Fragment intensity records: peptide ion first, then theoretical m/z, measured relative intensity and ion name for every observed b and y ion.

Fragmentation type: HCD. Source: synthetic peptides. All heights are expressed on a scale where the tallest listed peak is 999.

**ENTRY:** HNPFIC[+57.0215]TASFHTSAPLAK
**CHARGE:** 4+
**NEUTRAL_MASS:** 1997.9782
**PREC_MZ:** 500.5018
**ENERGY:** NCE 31
peak | ProductMz | intensity | Annotation
1 | 147.113 | 244 | y1
2 | 218.150 | 161 | y2
3 | 248.619 | 56 | b4²⁺
4 | 252.109 | 656 | b2
5 | 305.161 | 46 | b5²⁺
6 | 349.162 | 181 | b3
7 | 385.176 | 20 | b6²⁺
8 | 412.735 | 135 | y8²⁺
9 | 428.287 | 186 | y4
10 | 464.231 | 34 | y13³⁺
11 | 486.269 | 88 | y9²⁺
12 | 496.230 | 999 | b4
13 | 499.324 | 36 | y5
14 | 529.785 | 170 | y10²⁺
15 | 565.304 | 175 | y11²⁺
16 | 586.356 | 124 | y6
17 | 609.314 | 314 | b5
18 | 615.828 | 320 | y12²⁺
19 | 621.314 | 45 | y17³⁺
20 | 695.843 | 337 | y13²⁺
21 | 769.345 | 25 | b6
22 | 824.462 | 168 | y8
23 | 971.531 | 26 | y9
24 | 1058.563 | 59 | y10
25 | 1129.600 | 49 | y11

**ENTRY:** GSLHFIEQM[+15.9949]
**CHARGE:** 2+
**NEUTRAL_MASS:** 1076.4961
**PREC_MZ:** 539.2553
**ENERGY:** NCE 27
peak | ProductMz | intensity | Annotation
1 | 145.061 | 17 | b2
2 | 166.053 | 999 | y1
3 | 294.112 | 191 | y2
4 | 392.703 | 41 | b7²⁺
5 | 395.204 | 223 | b4
6 | 423.154 | 39 | y3
7 | 456.732 | 44 | b8²⁺
8 | 467.229 | 21 | y7²⁺
9 | 536.238 | 12 | y4
10 | 542.272 | 512 | b5
11 | 655.356 | 700 | b6
12 | 683.307 | 22 | y5
13 | 784.399 | 611 | b7
14 | 820.366 | 18 | y6
15 | 912.457 | 444 | b8
16 | 933.450 | 10 | y7

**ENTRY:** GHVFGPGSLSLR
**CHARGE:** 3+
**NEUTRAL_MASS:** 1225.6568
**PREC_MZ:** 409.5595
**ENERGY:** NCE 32
peak | ProductMz | intensity | Annotation
1 | 175.119 | 383 | y1
2 | 195.088 | 451 | b2
3 | 288.203 | 143 | y2
4 | 294.156 | 335 | b3
5 | 326.664 | 30 | b7²⁺
6 | 365.216 | 47 | y7²⁺
7 | 370.180 | 35 | b8²⁺
8 | 375.235 | 999 | y3
9 | 441.224 | 68 | b4
10 | 488.319 | 355 | y4
11 | 498.246 | 554 | b5
12 | 575.351 | 293 | y5
13 | 632.373 | 497 | y6
14 | 652.320 | 130 | b7
15 | 739.352 | 86 | b8

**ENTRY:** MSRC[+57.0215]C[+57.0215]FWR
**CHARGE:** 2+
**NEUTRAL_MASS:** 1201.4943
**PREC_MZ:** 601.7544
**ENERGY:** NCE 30
peak | ProductMz | intensity | Annotation
1 | 175.119 | 999 | y1
2 | 361.198 | 146 | y2
3 | 375.181 | 156 | b3
4 | 492.718 | 117 | y6²⁺
5 | 508.267 | 151 | y3
6 | 514.699 | 171 | b7²⁺
7 | 536.234 | 98 | y7²⁺
8 | 668.297 | 155 | y4
9 | 695.242 | 100 | b5
10 | 828.328 | 447 | y5
11 | 842.311 | 421 | b6
12 | 1028.390 | 243 | b7

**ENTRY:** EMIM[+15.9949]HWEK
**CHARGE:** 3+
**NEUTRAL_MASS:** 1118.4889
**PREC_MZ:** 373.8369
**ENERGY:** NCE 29
peak | ProductMz | intensity | Annotation
1 | 147.113 | 999 | y1
2 | 261.090 | 22 | b2
3 | 276.155 | 203 | y2
4 | 300.150 | 297 | y4²⁺
5 | 373.668 | 637 | y5²⁺
6 | 430.210 | 572 | y6²⁺
7 | 462.235 | 768 | y3
8 | 495.730 | 69 | y7²⁺
9 | 599.294 | 831 | y4
10 | 746.329 | 465 | y5
11 | 859.413 | 29 | y6